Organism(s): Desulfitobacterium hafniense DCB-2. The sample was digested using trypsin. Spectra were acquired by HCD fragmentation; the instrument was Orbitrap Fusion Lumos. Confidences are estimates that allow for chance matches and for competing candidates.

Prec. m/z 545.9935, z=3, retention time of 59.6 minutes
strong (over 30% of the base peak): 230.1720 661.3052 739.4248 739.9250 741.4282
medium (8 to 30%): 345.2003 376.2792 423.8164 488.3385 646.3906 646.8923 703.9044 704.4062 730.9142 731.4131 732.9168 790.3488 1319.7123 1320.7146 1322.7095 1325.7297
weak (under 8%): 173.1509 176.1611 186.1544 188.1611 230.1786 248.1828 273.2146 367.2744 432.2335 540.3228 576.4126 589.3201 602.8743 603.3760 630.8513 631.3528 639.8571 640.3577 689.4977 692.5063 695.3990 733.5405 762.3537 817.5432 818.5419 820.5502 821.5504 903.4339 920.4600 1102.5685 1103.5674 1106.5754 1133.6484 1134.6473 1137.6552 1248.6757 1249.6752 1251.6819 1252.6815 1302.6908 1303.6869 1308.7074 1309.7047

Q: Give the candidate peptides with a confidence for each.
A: [+229.1629]-DSNDELK[+229.1629]K[+229.1629]
Certainty: 99%

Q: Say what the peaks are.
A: {"376.28": "y1 +K[+229.1629]", "733.54": "y2 +K[+229.1629]", "367.27": "y2^2+", "423.82": "y3^2+ +L", "488.34": "y4^2+ +E", "602.87": "y6^2+ +ND", "646.39": "y7^2+ +S", "345.20": "b1 +[+229.1629]-D", "432.23": "b2 +S", "661.31": "b4 +ND", "790.35": "b5 +E", "903.43": "b6 +L", "630.85": "b7^2+ +K[+229.1629]", "762.35": "a5", "540.32": "precursor-NH3^3+", "230.17": "whole tag", "603.38": "y6^2+ M+1", "631.35": "b7^2+ M+1", "646.89": "y7^2+ M+1"}

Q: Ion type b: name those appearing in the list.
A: b1, b2, b4, b5, b6 and b7.